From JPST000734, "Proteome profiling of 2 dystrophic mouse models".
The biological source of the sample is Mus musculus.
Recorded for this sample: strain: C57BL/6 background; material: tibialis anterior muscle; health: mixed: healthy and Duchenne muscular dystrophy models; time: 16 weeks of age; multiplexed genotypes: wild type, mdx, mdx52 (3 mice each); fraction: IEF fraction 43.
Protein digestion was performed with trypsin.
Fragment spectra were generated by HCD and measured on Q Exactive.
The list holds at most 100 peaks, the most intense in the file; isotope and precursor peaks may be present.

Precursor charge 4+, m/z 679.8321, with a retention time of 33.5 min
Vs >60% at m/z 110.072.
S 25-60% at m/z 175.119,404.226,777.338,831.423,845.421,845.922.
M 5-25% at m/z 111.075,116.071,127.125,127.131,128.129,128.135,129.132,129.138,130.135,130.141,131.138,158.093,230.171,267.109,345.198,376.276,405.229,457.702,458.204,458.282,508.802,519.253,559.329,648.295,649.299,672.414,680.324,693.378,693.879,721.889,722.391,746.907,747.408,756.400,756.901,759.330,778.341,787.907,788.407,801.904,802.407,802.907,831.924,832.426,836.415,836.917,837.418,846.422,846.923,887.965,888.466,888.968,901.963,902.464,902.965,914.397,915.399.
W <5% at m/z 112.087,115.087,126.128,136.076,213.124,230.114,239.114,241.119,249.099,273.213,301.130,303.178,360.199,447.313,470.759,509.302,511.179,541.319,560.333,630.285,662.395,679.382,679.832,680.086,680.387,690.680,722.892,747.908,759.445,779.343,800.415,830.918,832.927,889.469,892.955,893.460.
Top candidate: (tmt)-DLTLSTRPE(me)EGC(cam)SLHEEDTQR
Match confidence: 0.75
Runners-up: (tmt)-DLTLSTRPEE(me)GC(cam)SLHEEDTQR [0.10]
Localization is not certain.
Assignments under the best match: 175.119 [y1] | 303.178 [y2] | 404.226 [y3] | 519.253 [y4] | 648.295 [y5] | 777.338 [y6] | 914.397 [y7] | 457.702 [y7²⁺] | 345.198 [b1] | 458.282 [b2] | 559.329 [b3] | 672.414 [b4] | 759.445 [b5] | 508.802 [b7²⁺] | 693.378 [b10²⁺] | 721.889 [b11²⁺] | 801.904 [b12²⁺] | 845.421 [b13²⁺] | 901.963 [b14²⁺] | 158.093 [y1-NH3] | 630.285 [y5-H2O] | 759.330 [y6-H2O] | 541.319 [b3-H2O] | 836.415 [b13-H2O²⁺] | 892.955 [b14-H2O²⁺] | 679.832 [precursor⁴⁺] | 213.124 [int PE(me)-CO] | 230.114 [int TQ] | 239.114 [int HE-CO] | 241.119 [int PE(me)] | 249.099 [int HE-H2O] | 267.109 [int HE] | 511.179 [int HEED] | 110.072 [imm H] | 112.087 [imm R-NH3] | 230.171 [intact tag] | 126.128 [reporter ion] | 127.125 [reporter ion] | 127.131 [reporter ion] | 128.129 [reporter ion] | 128.135 [reporter ion] | 129.132 [reporter ion] | 129.138 [reporter ion] | 130.135 [reporter ion] | 130.141 [reporter ion] | 131.138 [reporter ion] | 111.075 [imm H iso1] | 405.229 [y3 iso1] | 458.204 [y7²⁺ iso1] | 509.302 [b7²⁺ iso1] | 560.333 [b3 iso1] | 649.299 [y5 iso1] | 680.086 [precursor⁴⁺ iso1] | 693.879 [b10²⁺ iso1] | 722.391 [b11²⁺ iso1] | 722.892 [b11²⁺ iso2] | 778.341 [y6 iso1] | 779.343 [y6 iso2] | 802.407 [b12²⁺ iso1] | 802.907 [b12²⁺ iso2] | 836.917 [b13-H2O²⁺ iso1] | 837.418 [b13-H2O²⁺ iso2] | 845.922 [b13²⁺ iso1] | 846.422 [b13²⁺ iso2] | 846.923 [b13²⁺ iso3] | 893.460 [b14-H2O²⁺ iso1] | 902.464 [b14²⁺ iso1] | 902.965 [b14²⁺ iso2] | 915.399 [y7 iso1]